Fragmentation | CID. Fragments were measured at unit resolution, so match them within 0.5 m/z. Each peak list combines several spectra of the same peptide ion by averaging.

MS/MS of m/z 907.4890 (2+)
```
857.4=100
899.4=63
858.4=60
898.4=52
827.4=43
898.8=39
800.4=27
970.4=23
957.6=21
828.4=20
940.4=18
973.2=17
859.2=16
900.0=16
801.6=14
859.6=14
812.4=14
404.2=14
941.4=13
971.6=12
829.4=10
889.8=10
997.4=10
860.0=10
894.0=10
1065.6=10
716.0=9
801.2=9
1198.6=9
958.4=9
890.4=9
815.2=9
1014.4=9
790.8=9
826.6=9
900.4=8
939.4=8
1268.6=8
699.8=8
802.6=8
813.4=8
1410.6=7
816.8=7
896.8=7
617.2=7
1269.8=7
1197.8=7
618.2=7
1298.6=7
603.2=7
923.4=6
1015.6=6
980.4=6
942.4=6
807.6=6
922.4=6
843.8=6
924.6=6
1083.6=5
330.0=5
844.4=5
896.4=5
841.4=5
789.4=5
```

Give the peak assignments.
330.0: b3-NH3 | 404.2: y3 | 617.2: b6 | 800.4: y6 | 827.4: b8-NH3 | 828.4: b8-NH3+i | 844.4: b8 | 857.4: y7 | 858.4: y7+i | 898.4: precursor-H2O²⁺ | 899.4: precursor-NH3²⁺ | 939.4: b9-H2O | 940.4: b9-NH3 | 941.4: b9-NH3+i | 957.6: b9 | 958.4: b9+i | 970.4: y8 | 971.6: y8+i | 997.4: b10-NH3 | 1014.4: b10 | 1015.6: b10+i | 1065.6: y9-H2O | 1268.6: y11 | 1410.6: b13

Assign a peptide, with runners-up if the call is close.
QFAAQANLIGPWIQTR (confidence 0.99)

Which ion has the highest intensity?
The peak at m/z 857.4 belongs to y7, i.e. the last 7 residues (GPWIQTR), charge 1+.

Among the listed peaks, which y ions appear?
y3, y6, y7, y8 and y11.

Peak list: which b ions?
b6, b8, b9, b10 and b13.

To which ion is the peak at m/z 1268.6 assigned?
The ion y11 accounts for m/z 1268.6: the last 11 residues (ANLIGPWIQTR), charge 1+.